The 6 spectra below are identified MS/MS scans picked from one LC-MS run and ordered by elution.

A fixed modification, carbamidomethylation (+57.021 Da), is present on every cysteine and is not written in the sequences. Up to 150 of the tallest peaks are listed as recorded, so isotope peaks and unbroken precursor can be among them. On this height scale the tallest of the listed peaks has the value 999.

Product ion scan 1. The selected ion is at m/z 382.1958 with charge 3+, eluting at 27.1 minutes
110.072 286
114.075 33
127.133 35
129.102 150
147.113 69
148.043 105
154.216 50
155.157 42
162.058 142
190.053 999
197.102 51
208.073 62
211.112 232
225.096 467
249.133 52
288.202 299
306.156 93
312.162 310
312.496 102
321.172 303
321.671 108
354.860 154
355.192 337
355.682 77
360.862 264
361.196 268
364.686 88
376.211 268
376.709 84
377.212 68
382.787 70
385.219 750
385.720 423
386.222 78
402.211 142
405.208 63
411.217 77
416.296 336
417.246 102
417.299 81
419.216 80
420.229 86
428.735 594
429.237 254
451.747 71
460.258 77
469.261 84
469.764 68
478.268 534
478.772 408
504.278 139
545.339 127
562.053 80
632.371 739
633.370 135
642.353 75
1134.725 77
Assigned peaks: 147.113 y1 +K, 416.296 y3 +LR, 545.339 y4 +E, 632.371 y5 +S, 385.219 y6++ +H, 428.735 y7++ +S, 478.268 y8++ +V, 190.053 b1 +(+42.01)-M(+15.99), 129.102 y1-H2O, 376.211 y6-H2O++, 469.261 y8-H2O++, 162.058 a1, 360.862 p-CH4SO+++, 197.102 int SH-CO, 225.096 int SH, 110.072 H immonium, 361.196 p-CH4SO+++ isotope, 385.720 y6++ isotope, 386.222 y6++ 2nd isotope, 417.299 y3 isotope, 429.237 y7++ isotope, 469.764 y8-H2O++ isotope, 478.772 y8++ isotope, 633.370 y5 isotope
Peptide: (+42.01)-M(+15.99)VSHSELRK [near certain, 99%]
Calculated monoisotopic mass: 1143.5706 Da
Intensity explained: 67%
Order not shown by the fragments: L7-R8

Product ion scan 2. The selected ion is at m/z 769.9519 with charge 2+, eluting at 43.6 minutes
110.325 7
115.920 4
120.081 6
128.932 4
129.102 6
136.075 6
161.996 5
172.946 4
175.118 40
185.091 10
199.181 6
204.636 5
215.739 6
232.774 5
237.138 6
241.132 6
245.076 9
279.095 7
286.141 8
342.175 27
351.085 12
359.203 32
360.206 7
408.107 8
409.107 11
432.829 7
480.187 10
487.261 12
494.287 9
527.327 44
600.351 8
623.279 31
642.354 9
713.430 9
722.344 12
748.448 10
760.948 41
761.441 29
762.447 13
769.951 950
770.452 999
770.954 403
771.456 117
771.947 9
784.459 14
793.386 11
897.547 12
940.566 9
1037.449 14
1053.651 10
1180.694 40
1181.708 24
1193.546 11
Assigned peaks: 175.118 y1 +R, 359.203 y3 +PS, 487.261 y4 +Q, 600.351 y5 +I, 713.430 y6 +L, 784.459 y7 +A, 897.547 y8 +L, 1053.651 y9 +R, 527.327 y9++, 642.354 b6, 1180.694 b11, 342.175 y3-NH3, 760.948 p-H2O++, 769.951 p++, 185.091 int PS, 360.206 y3 isotope, 770.452 p++ isotope, 770.954 p++ 2nd isotope, 771.456 p++ 3rd isotope
Peptide: AALTERLALIQPSR [near certain, 99%]
Calculated monoisotopic mass: 1537.8940 Da
Intensity explained: 89%
Order not shown by the fragments: A1-E5, P12-S13

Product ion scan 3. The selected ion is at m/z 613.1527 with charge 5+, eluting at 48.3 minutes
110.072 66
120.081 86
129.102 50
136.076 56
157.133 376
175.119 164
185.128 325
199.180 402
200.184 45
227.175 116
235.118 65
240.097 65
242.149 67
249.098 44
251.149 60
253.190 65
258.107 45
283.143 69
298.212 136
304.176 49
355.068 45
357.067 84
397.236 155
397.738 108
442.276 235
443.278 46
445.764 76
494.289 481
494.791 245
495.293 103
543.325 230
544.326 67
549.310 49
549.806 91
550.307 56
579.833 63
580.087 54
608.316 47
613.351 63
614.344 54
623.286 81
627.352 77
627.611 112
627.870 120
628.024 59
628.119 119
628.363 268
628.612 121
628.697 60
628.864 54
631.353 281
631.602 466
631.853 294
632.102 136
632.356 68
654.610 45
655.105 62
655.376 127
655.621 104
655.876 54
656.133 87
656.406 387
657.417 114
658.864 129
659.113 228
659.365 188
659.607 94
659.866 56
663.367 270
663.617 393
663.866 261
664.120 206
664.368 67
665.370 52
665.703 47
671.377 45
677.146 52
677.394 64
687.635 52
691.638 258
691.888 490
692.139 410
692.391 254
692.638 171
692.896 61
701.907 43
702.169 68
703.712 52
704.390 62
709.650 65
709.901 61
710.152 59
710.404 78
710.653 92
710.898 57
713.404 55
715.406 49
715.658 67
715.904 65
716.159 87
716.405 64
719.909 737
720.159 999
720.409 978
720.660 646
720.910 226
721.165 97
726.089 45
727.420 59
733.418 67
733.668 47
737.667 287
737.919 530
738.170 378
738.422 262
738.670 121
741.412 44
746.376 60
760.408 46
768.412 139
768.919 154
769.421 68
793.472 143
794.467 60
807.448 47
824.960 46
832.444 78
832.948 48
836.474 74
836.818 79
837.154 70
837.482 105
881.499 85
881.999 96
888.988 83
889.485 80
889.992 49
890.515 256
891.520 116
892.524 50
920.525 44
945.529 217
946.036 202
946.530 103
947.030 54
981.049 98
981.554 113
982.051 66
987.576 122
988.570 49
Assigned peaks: 175.119 y1 +R, 442.276 y4 +PGI, 543.325 y5 +T, 656.406 y6 +L, 793.472 y7 +H, 397.236 y7++, 890.515 y8 +P, 445.764 y8++, 987.576 y9 +P, 494.289 y9++, 185.128 b2 +LA, 298.212 b3 +L, 549.310 y10-H2O++, 549.806 y10-NH3++, 157.133 a2, 110.072 H immonium, 397.738 y7++ isotope, 443.278 y4 isotope, 494.791 y9++ isotope, 495.293 y9++ 2nd isotope, 544.326 y5 isotope, 550.307 y10-NH3++ isotope, 891.520 y8 isotope, 892.524 y8 2nd isotope, 988.570 y9 isotope
Peptide: LALIQPSREQVQRLIAEQPPHLTPGIR as its M+1 isotope [very likely, 90%]
Calculated monoisotopic mass: 3059.7356 Da
Intensity explained: 19%
Order not shown by the fragments: L1-A2, I4-Q18, P24-I26

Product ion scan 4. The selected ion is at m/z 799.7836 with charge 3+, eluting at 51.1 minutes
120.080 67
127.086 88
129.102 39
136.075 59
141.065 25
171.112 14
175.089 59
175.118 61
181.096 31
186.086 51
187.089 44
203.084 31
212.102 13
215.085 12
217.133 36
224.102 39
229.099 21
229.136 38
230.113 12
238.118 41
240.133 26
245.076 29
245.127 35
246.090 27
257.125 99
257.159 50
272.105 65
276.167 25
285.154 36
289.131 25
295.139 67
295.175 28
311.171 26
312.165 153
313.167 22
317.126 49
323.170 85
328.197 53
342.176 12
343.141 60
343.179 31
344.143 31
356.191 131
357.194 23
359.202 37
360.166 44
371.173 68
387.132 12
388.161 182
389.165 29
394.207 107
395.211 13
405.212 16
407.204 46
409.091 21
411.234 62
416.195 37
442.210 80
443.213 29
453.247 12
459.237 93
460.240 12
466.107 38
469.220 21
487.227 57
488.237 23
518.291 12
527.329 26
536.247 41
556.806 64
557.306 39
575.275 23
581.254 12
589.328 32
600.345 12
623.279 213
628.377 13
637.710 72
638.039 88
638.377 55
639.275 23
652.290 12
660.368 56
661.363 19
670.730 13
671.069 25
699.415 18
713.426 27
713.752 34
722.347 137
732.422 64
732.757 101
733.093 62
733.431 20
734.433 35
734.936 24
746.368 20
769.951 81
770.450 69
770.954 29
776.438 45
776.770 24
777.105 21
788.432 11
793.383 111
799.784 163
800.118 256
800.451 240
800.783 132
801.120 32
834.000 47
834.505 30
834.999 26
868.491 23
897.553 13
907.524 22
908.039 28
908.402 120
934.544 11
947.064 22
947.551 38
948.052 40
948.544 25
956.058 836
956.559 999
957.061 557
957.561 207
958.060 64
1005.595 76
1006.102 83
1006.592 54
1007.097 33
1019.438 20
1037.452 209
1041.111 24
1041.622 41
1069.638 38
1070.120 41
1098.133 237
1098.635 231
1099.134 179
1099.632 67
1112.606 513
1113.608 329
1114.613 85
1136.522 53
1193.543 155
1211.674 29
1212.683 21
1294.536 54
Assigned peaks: 175.118 y1 +R, 359.202 y3 +PS, 600.345 y5 +IQ, 713.426 y6 +L, 897.553 y8 +LA, 527.329 y9++ +R, 734.433 y13++, 769.951 y14++ +A, 834.000 y15++ +K, 907.524 y16++ +F, 1005.595 y18++ +VP, 1041.111 y19++ +A, 1069.638 y20++ +G, 1098.133 y21++ +G, 732.422 y21+++, 203.084 b2 +AM, 317.126 b4 +GG, 388.161 b5 +A, 487.227 b6 +V, 956.058 b19++, 245.127 y2-NH3, 342.176 y3-NH3, 947.064 y17-H2O++, 947.551 y17-NH3++, 469.220 b6-H2O, 175.089 a2, 289.131 a4, 360.166 a5, 459.237 a6, 799.784 p+++, 186.086 int GGA, 246.090 int MGG, 285.154 int GGAV, 628.377 int PFKAAL, 120.080 F immonium, 389.165 b5 isotope, 460.240 a6 isotope, 732.757 y21+++ isotope, 733.093 y21+++ 2nd isotope, 733.431 y21+++ 3rd isotope, 734.936 y13++ isotope, 770.450 y14++ isotope, 770.954 y14++ 2nd isotope, 800.118 p+++ isotope, 800.451 p+++ 2nd isotope, 800.783 p+++ 3rd isotope, 834.505 y15++ isotope, 834.999 y15++ 2nd isotope, 948.052 y17-NH3++ isotope, 956.559 b19++ isotope, 957.061 b19++ 2nd isotope, 957.561 b19++ 3rd isotope, 1006.102 y18++ isotope, 1041.622 y19++ isotope, 1098.635 y21++ isotope, 1099.134 y21++ 2nd isotope, 1099.632 y21++ 3rd isotope
Peptide: AMGGAVPFKAALTERLALIQPSR [near certain, 99%]
Calculated monoisotopic mass: 2396.3362 Da
Intensity explained: 54%
Order not shown by the fragments: A1-M2, A11-E14, L16-A17, P21-S22

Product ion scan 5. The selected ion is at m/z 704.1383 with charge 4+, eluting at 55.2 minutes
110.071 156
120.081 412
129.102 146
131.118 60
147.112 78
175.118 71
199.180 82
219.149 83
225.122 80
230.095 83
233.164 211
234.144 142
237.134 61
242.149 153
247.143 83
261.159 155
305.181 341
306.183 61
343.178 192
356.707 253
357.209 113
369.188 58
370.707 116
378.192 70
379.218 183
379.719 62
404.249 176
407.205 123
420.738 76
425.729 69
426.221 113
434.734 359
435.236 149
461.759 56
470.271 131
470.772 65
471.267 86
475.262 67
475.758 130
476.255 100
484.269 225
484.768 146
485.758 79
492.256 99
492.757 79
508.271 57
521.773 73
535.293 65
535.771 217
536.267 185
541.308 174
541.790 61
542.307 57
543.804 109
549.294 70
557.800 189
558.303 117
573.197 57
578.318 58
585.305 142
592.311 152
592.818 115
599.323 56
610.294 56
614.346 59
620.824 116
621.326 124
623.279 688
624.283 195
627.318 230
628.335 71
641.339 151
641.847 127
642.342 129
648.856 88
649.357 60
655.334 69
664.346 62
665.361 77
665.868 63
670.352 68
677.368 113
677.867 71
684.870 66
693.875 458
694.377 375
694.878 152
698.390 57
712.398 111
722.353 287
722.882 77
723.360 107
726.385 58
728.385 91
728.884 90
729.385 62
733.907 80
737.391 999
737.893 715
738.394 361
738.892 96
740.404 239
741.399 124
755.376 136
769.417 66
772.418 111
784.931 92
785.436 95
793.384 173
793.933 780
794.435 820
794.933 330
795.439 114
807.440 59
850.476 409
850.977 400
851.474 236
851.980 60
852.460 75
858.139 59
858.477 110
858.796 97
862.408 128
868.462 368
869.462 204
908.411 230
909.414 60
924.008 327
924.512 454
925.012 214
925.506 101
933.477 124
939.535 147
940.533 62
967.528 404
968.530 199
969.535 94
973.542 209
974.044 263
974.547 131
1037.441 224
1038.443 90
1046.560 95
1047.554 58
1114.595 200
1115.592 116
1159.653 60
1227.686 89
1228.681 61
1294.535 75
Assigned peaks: 147.112 y1 +K, 234.144 y2 +S, 305.181 y3 +A, 404.249 y4 +V, 541.308 y5 +H, 670.352 y6 +E, 769.417 y7 +V, 665.361 y12++, 693.875 y13++ +G, 737.391 y14++ +S, 793.933 y15++ +I, 850.476 y16++ +L, 924.008 y17++ +F, 973.542 y18++ +V, 858.139 y23+++, 242.149 b2 +LQ, 641.339 b5 +ERN, 740.404 b6 +V, 370.707 b6++, 868.462 b7 +Q, 434.734 b7++, 967.528 b8 +V, 484.269 b8++, 1114.595 b9 +F, 557.800 b9++, 1227.686 b10 +L, 614.346 b10++, 129.102 y1-H2O, 628.335 y11-NH3++, 684.870 y13-H2O++, 728.385 y14-H2O++, 784.931 y15-H2O++, 225.122 b2-NH3, 425.729 b7-H2O++, 426.221 b7-NH3++, 475.262 b8-H2O++, 475.758 b8-NH3++, 549.294 b9-NH3++, 733.907 b13-H2O++, 939.535 a8, 219.149 int VF-CO, 233.164 int FL-CO, 237.134 int HV, 247.143 int VF, 261.159 int FL, 110.071 H immonium, 120.081 F immonium, 306.183 y3 isotope, 435.236 b7++ isotope, 476.255 b8-NH3++ isotope, 484.768 b8++ isotope, 542.307 y5 isotope, 558.303 b9++ isotope, 642.342 b5 isotope, 665.868 y12++ isotope, 694.377 y13++ isotope, 694.878 y13++ 2nd isotope, 728.884 y14-H2O++ isotope, 729.385 y14-H2O++ 2nd isotope, 737.893 y14++ isotope, 738.394 y14++ 2nd isotope, 738.892 y14++ 3rd isotope, 785.436 y15-H2O++ isotope, 794.435 y15++ isotope, 794.933 y15++ 2nd isotope, 795.439 y15++ 3rd isotope, 850.977 y16++ isotope, 851.474 y16++ 2nd isotope, 851.980 y16++ 3rd isotope, 858.477 y23+++ isotope, 869.462 b7 isotope, 924.512 y17++ isotope, 925.012 y17++ 2nd isotope, 925.506 y17++ 3rd isotope, 940.533 a8 isotope, 968.530 b8 isotope, 969.535 b8 2nd isotope, 974.044 y18++ isotope, 974.547 y18++ 2nd isotope, 1115.592 b9 isotope, 1228.681 b10 isotope
Peptide: LQERNVQVFLISGGFRSIVEHVASK [near certain, 99%]
Calculated monoisotopic mass: 2812.5348 Da
Intensity explained: 67%
Order not shown by the fragments: L1-Q2, E3-N5, G14-I18

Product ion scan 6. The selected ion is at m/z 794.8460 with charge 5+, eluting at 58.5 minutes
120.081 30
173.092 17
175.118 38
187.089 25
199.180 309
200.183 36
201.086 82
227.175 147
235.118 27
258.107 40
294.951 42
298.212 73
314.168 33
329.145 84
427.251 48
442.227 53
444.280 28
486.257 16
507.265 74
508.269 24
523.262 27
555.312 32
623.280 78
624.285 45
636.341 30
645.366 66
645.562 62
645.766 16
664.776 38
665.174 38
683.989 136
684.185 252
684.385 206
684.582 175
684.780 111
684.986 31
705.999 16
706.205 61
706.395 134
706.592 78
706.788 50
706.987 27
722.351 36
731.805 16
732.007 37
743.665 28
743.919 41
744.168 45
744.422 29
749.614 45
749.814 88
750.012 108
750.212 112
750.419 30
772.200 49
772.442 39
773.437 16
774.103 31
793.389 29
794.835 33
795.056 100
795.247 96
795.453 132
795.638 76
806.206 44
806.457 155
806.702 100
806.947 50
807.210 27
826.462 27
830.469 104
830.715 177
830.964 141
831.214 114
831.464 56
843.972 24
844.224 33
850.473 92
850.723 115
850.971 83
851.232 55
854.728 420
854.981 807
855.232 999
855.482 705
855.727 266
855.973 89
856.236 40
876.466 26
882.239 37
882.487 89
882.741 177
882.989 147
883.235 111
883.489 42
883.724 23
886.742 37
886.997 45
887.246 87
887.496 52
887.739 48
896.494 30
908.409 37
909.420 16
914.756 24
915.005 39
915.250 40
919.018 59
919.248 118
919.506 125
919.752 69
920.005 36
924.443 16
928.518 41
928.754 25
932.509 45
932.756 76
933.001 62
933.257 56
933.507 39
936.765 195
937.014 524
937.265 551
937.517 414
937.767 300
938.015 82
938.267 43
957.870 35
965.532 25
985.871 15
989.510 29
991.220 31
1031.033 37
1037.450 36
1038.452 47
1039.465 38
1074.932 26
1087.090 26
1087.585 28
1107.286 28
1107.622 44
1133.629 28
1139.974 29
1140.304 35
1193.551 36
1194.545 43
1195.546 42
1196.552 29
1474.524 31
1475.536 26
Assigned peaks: 175.118 y1 +R, 523.262 y5, 636.341 y6 +I, 896.494 y8 +FL, 991.220 y26+++, 749.614 y33^5, 227.175 b2 +LI, 298.212 b3 +A, 427.251 b4 +E, 555.312 b5 +Q, 684.385 b13++, 199.180 a2, 120.081 F immonium, 200.183 a2 isotope, 749.814 y33^5 isotope, 750.012 y33^5 2nd isotope, 750.212 y33^5 3rd isotope
Peptide: LIAEQPPHLTPGIRELVSRLQERNVQVFLISGGFR [very likely, 90%]
Calculated monoisotopic mass: 3969.2065 Da
Intensity explained: 10%
Order not shown by the fragments: P6-L9, T10-I13, R14-V27, F28-L29, S31-F34

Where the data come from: Species sampled: Homo sapiens. Proteins were cut into peptides with trypsin. These are HCD spectra.